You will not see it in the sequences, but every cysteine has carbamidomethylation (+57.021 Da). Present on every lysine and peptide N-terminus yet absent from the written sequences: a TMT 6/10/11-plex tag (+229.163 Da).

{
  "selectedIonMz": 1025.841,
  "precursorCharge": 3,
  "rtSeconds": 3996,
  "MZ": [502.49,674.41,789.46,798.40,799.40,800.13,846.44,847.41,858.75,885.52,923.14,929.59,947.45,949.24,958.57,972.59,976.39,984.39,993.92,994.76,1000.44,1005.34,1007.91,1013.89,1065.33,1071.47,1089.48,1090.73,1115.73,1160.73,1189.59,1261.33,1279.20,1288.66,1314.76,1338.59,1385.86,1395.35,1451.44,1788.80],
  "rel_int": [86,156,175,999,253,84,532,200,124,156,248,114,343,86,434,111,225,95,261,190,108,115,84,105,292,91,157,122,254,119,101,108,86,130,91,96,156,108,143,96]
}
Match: VGDSPIPGAGAYADDTAGAAAATGDGDTLLR
Confidence: 90%
Modifications: only the fixed ones
Theoretical neutral mass: 3074.4995 Da
Share of listed intensity explained: 74%
Bonds covered: 13 of 30
From protein: N(4)-(beta-N-acetylglucosaminyl)-L-asparaginase (Aga, Q64191)
Location: 235-265
Protein's organism: Mus musculus
Neutral mass: 3074.501 Da
Order taken from the database: V1-I6, P7-Y12, A13-A17, G26-D27
Assignments: y_4 at 502.49; y_6 +GD at 674.41; y_7 +D at 789.46; y_8 +G at 846.44; y_9 +T at 947.45; y_11 +AA at 1089.48; y_12 +A at 1160.73; y_14 +GA at 1288.66; b_6 at 798.40; b_12 at 1314.76; b_18++ at 923.14; b_19++ +A at 958.57; b_20++ +A at 993.92; b_22++ +AA at 1065.33; b_23++ +T at 1115.73; b_28++ at 1338.59; b_30++ +LL at 1451.44; y_10-H2O at 1000.44; y_11-H2O at 1071.47; b_17-H2O++ at 885.52; b_29-H2O++ or b_13 at 1385.86; b_6 isotope at 799.40; y_8 isotope at 847.41

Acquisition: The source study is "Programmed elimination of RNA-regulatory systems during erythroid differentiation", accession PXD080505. The study covers Homo sapiens and Mus musculus. Recorded for this sample: material: sorted blood reticulocytes; method: TMT multiplexed, SPS-MS3 with FAIMS; fraction: BPRP fraction 08. Enzymatic digestion was performed using trypsin. Fragmentation = CID. Fragments were measured at unit resolution, so match them within 0.5 m/z.